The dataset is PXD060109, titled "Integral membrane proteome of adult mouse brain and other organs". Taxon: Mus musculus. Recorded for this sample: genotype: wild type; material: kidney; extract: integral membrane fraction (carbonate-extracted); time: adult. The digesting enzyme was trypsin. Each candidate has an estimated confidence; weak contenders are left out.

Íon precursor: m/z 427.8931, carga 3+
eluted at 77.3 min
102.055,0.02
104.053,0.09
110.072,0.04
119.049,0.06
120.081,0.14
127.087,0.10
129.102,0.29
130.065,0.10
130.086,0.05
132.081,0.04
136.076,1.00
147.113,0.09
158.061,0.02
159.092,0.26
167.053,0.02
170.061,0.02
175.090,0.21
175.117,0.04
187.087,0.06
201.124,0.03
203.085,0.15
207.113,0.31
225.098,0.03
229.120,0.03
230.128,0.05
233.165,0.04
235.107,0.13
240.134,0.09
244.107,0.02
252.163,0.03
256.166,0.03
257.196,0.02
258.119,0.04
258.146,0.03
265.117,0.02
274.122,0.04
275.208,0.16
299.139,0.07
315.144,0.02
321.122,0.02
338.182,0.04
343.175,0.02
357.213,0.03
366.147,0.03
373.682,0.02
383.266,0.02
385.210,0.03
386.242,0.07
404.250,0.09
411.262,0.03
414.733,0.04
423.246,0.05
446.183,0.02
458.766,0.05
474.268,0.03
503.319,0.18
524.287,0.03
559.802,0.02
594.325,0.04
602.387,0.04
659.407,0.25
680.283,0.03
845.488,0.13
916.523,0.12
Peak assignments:
mz,ion
136.076,imm. Y
207.113,a2
129.102,y1-H2O
159.092,imm. W
659.407,y6
175.090,int. AM-CO
503.319,y4
275.208,y2
203.085,int. AM
235.107,b2
845.488,y7
916.523,y8
147.113,y1
104.053,imm. M
404.250,y3
240.134,int. EK-H2O
386.242,y3-H2O
423.246,y7 2+
458.766,y8 2+
130.086,y1-NH3
602.387,y5
414.733,y7-NH3 2+
274.122,int. AMA
680.283,b6
252.163,y4 2+
256.166,int. GVV
201.124,int. VE-CO
385.210,int. GVVE
524.287,y9 2+
258.146,int. EK
229.120,int. VE
366.147,b3
357.213,int. VEK
257.196,y2-H2O
343.175,int. WGV
244.107,int. WG
315.144,int. AWG
446.183,int. MAWG
559.802,y10 2+
102.055,imm. E
Best hit: YAMAWGVVEKK
Chance of being right: 0.99
Modifications: none | Monoisotopic mass: 1280.6587 Da | Mass error: -1.0 ppm | Matched intensity: 80% | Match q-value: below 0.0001 | From protein: Serine beta-lactamase-like protein LACTB, mitochondrial (Lactb, Q9EP89) | Protein positions: 464-474 | Taxon: Mus musculus | Precursor neutral mass: 1280.657 Da